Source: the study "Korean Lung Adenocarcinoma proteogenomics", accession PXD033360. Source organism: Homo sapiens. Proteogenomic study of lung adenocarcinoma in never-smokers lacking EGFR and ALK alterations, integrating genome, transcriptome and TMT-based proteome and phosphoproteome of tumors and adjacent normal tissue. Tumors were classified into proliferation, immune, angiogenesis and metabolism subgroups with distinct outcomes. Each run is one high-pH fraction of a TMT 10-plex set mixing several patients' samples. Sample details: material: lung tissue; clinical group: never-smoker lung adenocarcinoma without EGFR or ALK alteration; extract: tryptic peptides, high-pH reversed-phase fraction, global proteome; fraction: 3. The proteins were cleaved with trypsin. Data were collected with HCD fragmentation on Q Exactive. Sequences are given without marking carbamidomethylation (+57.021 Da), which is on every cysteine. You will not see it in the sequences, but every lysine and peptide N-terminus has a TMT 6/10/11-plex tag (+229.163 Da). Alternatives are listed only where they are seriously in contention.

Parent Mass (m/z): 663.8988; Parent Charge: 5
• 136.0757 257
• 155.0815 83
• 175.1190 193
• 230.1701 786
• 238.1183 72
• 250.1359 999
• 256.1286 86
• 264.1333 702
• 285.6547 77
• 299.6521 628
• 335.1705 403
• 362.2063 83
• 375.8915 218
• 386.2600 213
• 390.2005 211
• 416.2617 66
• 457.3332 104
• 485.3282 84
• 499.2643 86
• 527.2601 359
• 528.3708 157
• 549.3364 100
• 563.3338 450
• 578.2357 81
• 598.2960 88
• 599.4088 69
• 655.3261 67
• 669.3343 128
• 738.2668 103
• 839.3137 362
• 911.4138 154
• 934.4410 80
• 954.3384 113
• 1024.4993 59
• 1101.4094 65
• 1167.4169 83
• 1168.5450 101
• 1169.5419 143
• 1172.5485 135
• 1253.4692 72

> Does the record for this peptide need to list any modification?
Yep: oxidation on M15.

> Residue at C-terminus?
Arginine, R.

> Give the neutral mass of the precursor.
3314.458 Da, found by subtracting 1.00728 from the m/z and multiplying the difference by 5.

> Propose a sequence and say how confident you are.
1) CHAAVKPGTYYSNCM(+15.99)FDTCNCER - 98%

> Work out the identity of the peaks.
230.1701 is whole tag | 264.1333 is b2^2 | 299.6521 is b3^2 | 563.3338 is b6^2 | 335.1705 is b4^2 | 839.3137 is y6 | 527.2601 is b2 | 136.0757 is imm. Y | 375.8915 is b6^3 | 390.2005 is b1 | 175.1190 is y1 | 528.3708 is internal AVK | 1172.5485 is b16-H2O^2 | 669.3343 is b4 | 954.3384 is y7 | 457.3332 is internal VK | 738.2668 is y5 | 598.2960 is b3 | 499.2643 is a2 | 256.1286 is internal PGT | 155.0815 is internal PG | 362.2063 is a1 | 578.2357 is y4 | 238.1183 is internal PGT-H2O | 599.4088 is internal AAVK | 1101.4094 is y8
Likely also present: YTCQELQR/2 at m/z 663.84, with 416.2617 is y3 | 911.4138 is b5 | 934.4410 is y7 | 1024.4993 is b6